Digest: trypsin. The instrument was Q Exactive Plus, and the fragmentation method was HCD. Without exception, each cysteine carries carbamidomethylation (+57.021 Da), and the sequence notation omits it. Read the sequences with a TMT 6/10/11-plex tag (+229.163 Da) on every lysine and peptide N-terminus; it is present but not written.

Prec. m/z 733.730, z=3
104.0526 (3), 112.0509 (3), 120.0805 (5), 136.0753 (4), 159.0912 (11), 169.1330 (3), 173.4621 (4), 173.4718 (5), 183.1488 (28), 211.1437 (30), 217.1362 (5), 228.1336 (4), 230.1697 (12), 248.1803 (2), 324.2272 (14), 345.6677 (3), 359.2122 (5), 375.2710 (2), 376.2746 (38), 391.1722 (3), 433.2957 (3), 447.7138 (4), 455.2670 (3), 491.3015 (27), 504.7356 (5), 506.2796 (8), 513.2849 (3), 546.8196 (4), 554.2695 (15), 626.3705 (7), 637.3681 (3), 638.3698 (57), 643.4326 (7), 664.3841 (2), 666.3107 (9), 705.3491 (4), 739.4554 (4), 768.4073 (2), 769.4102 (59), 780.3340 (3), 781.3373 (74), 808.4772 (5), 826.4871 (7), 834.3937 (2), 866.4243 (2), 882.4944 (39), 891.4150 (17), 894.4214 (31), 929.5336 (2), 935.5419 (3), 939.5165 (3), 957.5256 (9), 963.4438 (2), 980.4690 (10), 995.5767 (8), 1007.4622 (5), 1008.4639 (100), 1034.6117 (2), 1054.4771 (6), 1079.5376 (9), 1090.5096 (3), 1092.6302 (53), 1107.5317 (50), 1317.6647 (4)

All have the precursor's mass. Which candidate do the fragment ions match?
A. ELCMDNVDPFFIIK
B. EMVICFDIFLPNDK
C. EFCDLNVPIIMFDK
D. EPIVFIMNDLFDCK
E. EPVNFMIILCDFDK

C (EFCDLNVPIIMFDK). Matched ions (b and y): 2 for A, 3 for B, 16 for C, 2 for D and 4 for E.

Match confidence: high, 90%
Fragment ions:
376.2746	y1
491.3015	y2
638.3698	y3
769.4102	y4
882.4944	y5
995.5767	y6
1092.6302	y7
546.8196	y7^2+
359.2122	b1
506.2796	b2
666.3107	b3
781.3373	b4
894.4214	b5
1008.4639	b6
1107.5317	b7
1317.6647	b9
1090.5096	b7-NH3
866.4243	a5
980.4690	a6
1079.5376	a7
183.1488	internal PI-CO
211.1437	internal PI
228.1336	internal LN
324.2272	internal PII
455.2670	internal PIIM
104.0526	imm(M)
120.0805	imm(F)
230.1697	cleaved tag
Further peaks fit a co-eluting peptide: GPELLSM[+15.9949]WFGESESNIR, charge 3, m/z 733.03; its peaks: b3 513.2849, b4 626.3705, y6 705.3491, b5 739.4554, b6 826.4871, y7 834.3937, y8 891.4150